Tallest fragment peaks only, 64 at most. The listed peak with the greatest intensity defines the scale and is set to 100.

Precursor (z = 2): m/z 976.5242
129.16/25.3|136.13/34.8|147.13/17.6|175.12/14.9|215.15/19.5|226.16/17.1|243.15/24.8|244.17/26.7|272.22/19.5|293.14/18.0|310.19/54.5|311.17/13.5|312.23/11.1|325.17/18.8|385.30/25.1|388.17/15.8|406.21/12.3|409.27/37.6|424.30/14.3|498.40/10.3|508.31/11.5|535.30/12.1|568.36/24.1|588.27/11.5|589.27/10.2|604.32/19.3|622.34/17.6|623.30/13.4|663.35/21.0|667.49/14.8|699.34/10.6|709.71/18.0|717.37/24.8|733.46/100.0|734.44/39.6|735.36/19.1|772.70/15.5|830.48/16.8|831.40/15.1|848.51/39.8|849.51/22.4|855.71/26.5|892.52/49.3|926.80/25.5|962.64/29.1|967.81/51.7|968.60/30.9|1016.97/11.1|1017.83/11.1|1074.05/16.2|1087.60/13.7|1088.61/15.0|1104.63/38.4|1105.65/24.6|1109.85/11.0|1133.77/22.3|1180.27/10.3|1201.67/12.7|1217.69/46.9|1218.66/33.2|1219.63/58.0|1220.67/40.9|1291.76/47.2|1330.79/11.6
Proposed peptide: ELYESILQKDPQVVYK 0.99
Precursor error: +1.8 ppm | Intensity explained: 62% | Bonds covered: 12 of 15 | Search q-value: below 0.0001 | Protein match: Phosphatidate cytidylyltransferase, mitochondrial (Tamm41, Q3TUH1) | Position in protein: 214-229 | Organism: Mus musculus | Measured neutral mass: 1951.034 Da
Ion assignments: 733.46: y6, 1219.63: b10, 310.19: y2, 967.81: parent-H2O 2+, 1217.69: y10, 1220.67: b10 iso1, 848.51: y7, 734.44: y6 iso1, 1104.63: y9, 409.27: y3, 136.13: immonium Y, 1218.66: y10 iso1, 855.71: y14 2+, 129.16: y1-H2O, 243.15: b2, 717.37: b6-H2O, 1105.65: y9 iso1, 849.51: y7 iso1, 215.15: a2, 604.32: b5-H2O, 735.36: b6, 293.14: y2-NH3, 709.71: y12 2+, 147.13: y1, 622.34: b5, 830.48: b7-H2O or y7-H2O, 388.17: b3-H2O, 1087.60: b9-NH3 or y9-NH3, 1201.67: b10-H2O, 406.21: b3, 535.30: b4, 1330.79: y11, 508.31: y4

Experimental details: Organism(s): Mus musculus. Conditions of this sample: strain: TX1072 female embryonic stem cell line or derived clone; material: embryonic stem cell nuclear extract; extract: anti-FLAG immunoprecipitation, on-bead digest. The digestion used trypsin. The instrument in this experiment was Orbitrap Fusion; ions were fragmented by HCD. Fragments were measured at unit resolution, so match them within 0.5 m/z.